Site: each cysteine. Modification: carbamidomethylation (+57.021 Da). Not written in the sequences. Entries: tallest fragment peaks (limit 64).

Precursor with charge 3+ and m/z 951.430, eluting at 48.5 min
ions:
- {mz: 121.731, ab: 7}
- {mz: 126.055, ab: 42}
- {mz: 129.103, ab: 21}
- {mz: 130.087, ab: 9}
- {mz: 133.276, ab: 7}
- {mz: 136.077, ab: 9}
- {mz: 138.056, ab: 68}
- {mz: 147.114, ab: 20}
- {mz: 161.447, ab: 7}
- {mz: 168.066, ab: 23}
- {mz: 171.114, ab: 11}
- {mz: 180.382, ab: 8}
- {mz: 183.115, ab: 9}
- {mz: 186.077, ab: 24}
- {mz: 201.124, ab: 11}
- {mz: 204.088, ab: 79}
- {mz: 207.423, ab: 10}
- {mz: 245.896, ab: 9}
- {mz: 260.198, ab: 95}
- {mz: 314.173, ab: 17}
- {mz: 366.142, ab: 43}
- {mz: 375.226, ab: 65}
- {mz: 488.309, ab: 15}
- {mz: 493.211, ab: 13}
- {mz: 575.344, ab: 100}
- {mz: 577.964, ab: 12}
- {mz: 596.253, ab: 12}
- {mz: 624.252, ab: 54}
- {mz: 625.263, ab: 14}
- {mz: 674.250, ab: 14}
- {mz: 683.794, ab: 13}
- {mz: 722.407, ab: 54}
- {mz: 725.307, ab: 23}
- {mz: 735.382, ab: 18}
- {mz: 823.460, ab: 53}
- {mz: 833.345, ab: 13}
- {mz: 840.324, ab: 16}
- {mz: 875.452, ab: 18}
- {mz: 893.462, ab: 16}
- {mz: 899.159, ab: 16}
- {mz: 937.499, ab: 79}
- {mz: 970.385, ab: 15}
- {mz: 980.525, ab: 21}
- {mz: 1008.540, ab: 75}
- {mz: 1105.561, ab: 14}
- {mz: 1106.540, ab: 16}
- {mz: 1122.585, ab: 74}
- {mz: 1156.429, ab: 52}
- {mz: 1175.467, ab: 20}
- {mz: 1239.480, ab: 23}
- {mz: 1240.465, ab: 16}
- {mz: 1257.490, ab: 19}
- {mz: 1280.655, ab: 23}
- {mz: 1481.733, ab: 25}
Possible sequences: {"TPMYMTDSNDTISN(deam)GTNANTFSLDLK": "likely", "TPMYMTDSNDTISNGTNANTFSLDLK at M+1": "long shot", "TPMYMTDSN(deam)DTISNGTNANTFSLDLK": "long shot"}
Protein: Leucine-rich repeat and immunoglobulin-like domain-containing nogo receptor-interacting protein 2 (LINGO2, Q7L985) | Organism: Homo sapiens | Neutral mass: 2851.268 Da
Fragment matches (top candidate): 147.11: y1 +K, 260.20: y2 +L, 375.23: y3 +D, 488.31: y4 +L, 575.34: y5 +S, 722.41: y6 +F, 823.46: y7 +T, 937.50: y8 +N, 1008.54: y9 +A, 1122.59: y10 +N, 1280.66: y12 +GT, 493.21: b4, 624.25: b5 +M, 725.31: b6 +T, 840.32: b7 +D, 1156.43: b10 +SND, 1257.49: b11 +T, 129.10: y1-18, 130.09: y1-17, 1105.56: y10-17, 1239.48: b11-18, 1240.47: b11-17, 171.11: a2, 183.12: internal IS-18, 201.12: internal IS, 136.08: imm Y

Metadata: Species sampled: Homo sapiens. Protein digestion was performed with trypsin. Acquired with HCD fragmentation.